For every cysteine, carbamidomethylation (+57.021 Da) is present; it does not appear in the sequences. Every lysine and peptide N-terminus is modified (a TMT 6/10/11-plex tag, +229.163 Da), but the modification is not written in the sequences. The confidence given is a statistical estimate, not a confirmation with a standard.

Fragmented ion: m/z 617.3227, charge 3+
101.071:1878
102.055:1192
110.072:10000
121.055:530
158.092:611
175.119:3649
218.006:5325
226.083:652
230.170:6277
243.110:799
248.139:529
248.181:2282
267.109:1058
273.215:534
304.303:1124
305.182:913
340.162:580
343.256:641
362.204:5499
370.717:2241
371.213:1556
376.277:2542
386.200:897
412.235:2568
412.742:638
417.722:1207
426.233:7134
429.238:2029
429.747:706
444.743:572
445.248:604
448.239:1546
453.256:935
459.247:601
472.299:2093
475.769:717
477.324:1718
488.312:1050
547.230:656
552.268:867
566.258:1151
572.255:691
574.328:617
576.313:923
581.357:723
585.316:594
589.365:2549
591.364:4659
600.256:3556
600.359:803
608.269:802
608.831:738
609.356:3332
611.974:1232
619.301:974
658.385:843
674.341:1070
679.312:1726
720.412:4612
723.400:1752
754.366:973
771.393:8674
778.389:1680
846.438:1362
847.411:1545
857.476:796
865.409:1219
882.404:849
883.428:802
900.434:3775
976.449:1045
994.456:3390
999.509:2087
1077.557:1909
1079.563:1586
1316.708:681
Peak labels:
y1 +R	175.119
y3 +HF	459.247
y5 +SQ	674.341
y6 +P	771.393
y6^2	386.200
y7 +E	900.434
y8 +V	999.509
y12^2	754.366
b1 +I	343.256
b2 +E	472.299
b3 +H	609.356
b3^2	305.182
b4 +N	723.400
b4^2	362.204
b5^2 +Q	426.233
b6^2 +V	475.769
b7 +E	1079.563
y1-NH3	158.092
b5-NH3^2	417.722
a3	581.357
internal-NQ	243.110
internal-EH	267.109
Imm-Q	101.071
Imm-E	102.055
Imm-H	110.072
cleaved tag	230.170
Leading candidate: IEHNQVEPSQHFR, 0.99
Modifications: only the fixed ones
Elemental formula: C78[13C]4H125N24[15N]O24
Calculated monoisotopic mass: 1848.9434 Da
Intensity explained: 48%
Source protein: Solute carrier family 25 member 3 (Tmpo, A0A8I6ADD0)
Protein positions: 216-228

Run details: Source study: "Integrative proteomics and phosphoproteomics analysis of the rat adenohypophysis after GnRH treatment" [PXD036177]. Taxon: Rattus norvegicus. Recorded for this sample: material: adenohypophysis; multiplexed conditions: negative control and GnRH (gonadorelin) treated. The sample was digested using trypsin. Acquisition details: instrument Q Exactive HF, fragmentation HCD.